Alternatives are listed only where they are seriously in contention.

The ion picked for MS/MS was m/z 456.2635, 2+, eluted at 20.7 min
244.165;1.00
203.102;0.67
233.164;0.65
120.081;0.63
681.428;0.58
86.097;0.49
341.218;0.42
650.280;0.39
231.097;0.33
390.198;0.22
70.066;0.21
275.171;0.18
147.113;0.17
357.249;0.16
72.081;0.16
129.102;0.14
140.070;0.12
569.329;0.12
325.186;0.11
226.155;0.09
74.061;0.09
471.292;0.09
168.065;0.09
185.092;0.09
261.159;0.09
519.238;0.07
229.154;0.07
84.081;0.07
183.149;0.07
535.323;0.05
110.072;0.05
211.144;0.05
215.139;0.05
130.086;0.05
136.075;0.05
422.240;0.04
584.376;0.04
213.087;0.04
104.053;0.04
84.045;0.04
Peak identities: 70.066 = imm. P, 74.061 = a1, 84.045 = imm. E-18, 84.081 = imm. K-17, 86.097 = imm. L/I, 129.102 = y1-18, 130.086 = y1-17, 147.113 = y1, 183.149 = PL-28 internal, 203.102 = a2, 211.144 = PL internal, 213.087 = b2-18, 231.097 = b2, 325.186 = PLN internal, 341.218 = y6^2, 357.249 = y3, 422.240 = PLNP internal, 471.292 = y4, 535.323 = PLNPI internal, 584.376 = y5, 681.428 = y6
Proposed peptides:
#1 TEPLNPIK (prob. 0.90)
#2 TEPLNIPK (prob. 0.05)
These differ by one swap of neighbours.
Formula: C41H70N10O13 | Theoretical neutral mass: 910.5124 Da | Precursor error: +0.1 ppm | Share of listed intensity explained: 48% | Bonds covered: 5 of 7 | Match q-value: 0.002

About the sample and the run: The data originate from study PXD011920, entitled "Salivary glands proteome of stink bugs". The sample: material: salivary glands (mature females); extract: soluble protein, trypsin digest. For digestion, trypsin was used. Measured on Q Exactive Plus.